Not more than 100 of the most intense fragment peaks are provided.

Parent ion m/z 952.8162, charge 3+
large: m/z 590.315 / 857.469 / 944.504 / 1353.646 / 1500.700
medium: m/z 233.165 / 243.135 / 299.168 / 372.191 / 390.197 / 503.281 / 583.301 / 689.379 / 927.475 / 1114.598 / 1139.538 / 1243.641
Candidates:
1. (pyro)-QFLGQVDRPDVDFIEGLSPAVSIDQK: secure
Modified residues: cyclisation to pyroglutamate on the N-terminus
Formula: C128H198N32O42
Calculated mass: 2855.4341 Da
Error: -2.6 ppm
Share of listed intensity explained: 95%
Order not fixed by the main ion series: Q1-L3, G4-R8, P9-D10, V11-D12, G16-L17, P19-A20, D24-K26
Assignments:
- y(4)-H2O++, 243.135
- int. LGQ, 299.168
- b(3)+, 372.191
- y(3)+, 390.197
- y(4)+, 503.281
- y(5)+, 590.315
- y(6)+, 689.379
- y(8)+, 857.469
- b(8)+, 927.475
- y(9)+, 944.504
- y(11)+, 1114.598
- b(10)+, 1139.538
- y(12)+, 1243.641
- b(12)+, 1353.646
- b(13)+, 1500.700

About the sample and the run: Organism of origin: Microbacterium sp. Sample conditions: strain: HG3. Digestion protease: trypsin. Instrument | Q Exactive HF.